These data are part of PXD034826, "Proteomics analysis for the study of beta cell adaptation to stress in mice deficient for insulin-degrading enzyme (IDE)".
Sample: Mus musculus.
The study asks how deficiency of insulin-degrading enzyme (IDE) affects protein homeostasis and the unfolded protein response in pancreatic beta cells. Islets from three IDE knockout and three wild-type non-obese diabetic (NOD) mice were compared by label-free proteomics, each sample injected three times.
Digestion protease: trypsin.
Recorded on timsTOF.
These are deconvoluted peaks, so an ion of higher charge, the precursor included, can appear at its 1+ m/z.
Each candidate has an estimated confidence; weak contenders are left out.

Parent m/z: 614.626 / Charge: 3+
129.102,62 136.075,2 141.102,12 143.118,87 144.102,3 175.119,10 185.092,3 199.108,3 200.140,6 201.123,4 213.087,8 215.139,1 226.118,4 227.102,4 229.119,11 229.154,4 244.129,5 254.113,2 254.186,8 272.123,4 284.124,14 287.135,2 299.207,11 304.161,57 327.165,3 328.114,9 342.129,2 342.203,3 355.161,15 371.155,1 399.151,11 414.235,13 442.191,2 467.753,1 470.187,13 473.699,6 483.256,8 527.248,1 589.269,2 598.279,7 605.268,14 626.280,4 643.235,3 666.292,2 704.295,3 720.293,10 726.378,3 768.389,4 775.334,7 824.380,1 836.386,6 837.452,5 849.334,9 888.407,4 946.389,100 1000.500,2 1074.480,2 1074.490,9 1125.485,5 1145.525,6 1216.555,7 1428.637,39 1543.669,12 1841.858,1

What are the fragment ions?
141.102 is b2-H2O^2, 143.118 is a1, 175.119 is y1, 185.092 is internal DP-CO, 199.108 is b3-NH3^2, 200.140 is internal AK, 213.087 is internal DP, 227.102 is internal PE, 244.129 is internal KD, 284.124 is internal PDA, 287.135 is y2-NH3, 299.207 is b2, 304.161 is y2, 328.114 is internal DPD, 342.129 is internal PED, 355.161 is internal PDAA, 399.151 is internal DPDA, 414.235 is b3, 473.699 is y7^2, 483.256 is internal PDAAK, 605.268 is y4, 643.235 is internal PEDWD, 666.292 is y11^2, 720.293 is y5, 768.389 is b7, 836.386 is y14^2, 849.334 is y6, 946.389 is y7, 1074.490 is y8, 1145.525 is y9, 1216.555 is y10, 1428.637 is y12, 1543.669 is y13, 1841.858 is precursor

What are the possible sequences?
1) [+57.0215]-IKDPDAAKPEDWDER, 0.90

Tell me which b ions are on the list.
b2, b3 and b7.

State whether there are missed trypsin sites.
Cleavage was missed after K2, for a total of 1.

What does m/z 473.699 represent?
The peak at m/z 473.699 comes from y7^2, that is, the last 7 residues (PEDWDER), charge 2+.

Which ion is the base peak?
Ion y7 is the peak at m/z 946.389: the last 7 residues (PEDWDER), charge 1+.